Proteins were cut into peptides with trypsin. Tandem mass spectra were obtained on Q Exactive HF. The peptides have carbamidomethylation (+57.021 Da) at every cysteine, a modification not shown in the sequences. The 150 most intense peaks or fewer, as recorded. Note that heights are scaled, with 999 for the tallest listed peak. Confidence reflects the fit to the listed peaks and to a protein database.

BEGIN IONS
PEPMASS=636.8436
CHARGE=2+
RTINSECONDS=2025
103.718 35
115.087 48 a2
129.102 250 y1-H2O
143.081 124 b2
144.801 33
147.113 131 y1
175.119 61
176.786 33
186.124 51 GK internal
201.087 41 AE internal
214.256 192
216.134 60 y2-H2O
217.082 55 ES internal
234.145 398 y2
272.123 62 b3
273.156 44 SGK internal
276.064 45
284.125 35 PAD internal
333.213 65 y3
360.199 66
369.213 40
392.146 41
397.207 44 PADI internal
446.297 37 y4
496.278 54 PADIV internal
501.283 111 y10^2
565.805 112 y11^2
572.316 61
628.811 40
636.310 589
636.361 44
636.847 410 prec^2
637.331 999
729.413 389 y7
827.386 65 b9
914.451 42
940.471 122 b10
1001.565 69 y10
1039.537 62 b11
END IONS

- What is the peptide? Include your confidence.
  #1 AAESGKPADIVSK: 0.99

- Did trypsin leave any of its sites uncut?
  No site was missed.

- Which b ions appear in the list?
  b2, b3, b9, b10 and b11.